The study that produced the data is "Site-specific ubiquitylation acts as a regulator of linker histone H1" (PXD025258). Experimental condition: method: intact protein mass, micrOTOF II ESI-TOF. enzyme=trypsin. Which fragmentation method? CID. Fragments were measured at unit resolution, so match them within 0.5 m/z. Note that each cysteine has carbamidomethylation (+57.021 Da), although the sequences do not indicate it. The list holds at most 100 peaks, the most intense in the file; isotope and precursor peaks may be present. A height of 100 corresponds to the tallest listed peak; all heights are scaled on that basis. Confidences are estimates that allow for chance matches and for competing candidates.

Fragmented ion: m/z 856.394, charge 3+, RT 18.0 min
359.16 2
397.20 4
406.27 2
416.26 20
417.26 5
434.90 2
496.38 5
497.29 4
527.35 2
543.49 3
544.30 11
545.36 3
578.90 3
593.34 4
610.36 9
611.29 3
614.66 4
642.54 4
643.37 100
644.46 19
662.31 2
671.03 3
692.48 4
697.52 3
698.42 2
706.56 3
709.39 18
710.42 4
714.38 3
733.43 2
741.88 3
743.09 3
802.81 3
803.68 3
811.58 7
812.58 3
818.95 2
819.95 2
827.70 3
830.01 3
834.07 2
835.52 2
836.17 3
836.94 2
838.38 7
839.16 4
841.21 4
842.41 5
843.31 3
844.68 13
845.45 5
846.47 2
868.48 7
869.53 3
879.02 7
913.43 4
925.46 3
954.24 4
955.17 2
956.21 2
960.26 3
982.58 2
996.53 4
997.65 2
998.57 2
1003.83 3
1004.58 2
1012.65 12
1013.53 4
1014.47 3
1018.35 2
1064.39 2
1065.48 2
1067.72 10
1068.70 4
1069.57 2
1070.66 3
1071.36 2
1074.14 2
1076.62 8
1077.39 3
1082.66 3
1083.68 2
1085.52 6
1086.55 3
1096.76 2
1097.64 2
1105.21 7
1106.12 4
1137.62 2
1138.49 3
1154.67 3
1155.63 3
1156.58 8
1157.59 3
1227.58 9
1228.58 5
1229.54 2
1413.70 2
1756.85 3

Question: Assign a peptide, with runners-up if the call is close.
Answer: AAGGEQEAQATAAAGEGDNGPGLQGPSR (99%)

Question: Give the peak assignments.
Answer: y3 (359.16), y4 (416.26), y5 (544.30), y8 (811.58), y8^2 (406.27), y9 (868.48), y10 (982.58), y11 (1097.64), y12 (1154.67), y14^2 (671.03), y15^2 (706.56), y16^2 (741.88), b9 (842.41), b10 (913.43), b12 (1085.52), b13 (1156.58), b14 (1227.58), b16 (1413.70), b20 (1756.85), b20^2 (879.02), b23^2 (1012.65), b24^2 (1076.62), b11-H2O (996.53), b24-H2O^2 (1067.72), y4 isotope (417.26), y5 isotope (545.36), y8 isotope (812.58), b9 isotope (843.31), y9 isotope (869.53), b11-H2O isotope (997.65), b12 isotope (1086.55), y12 isotope (1155.63), b13 isotope (1157.59), b14 isotope (1228.58)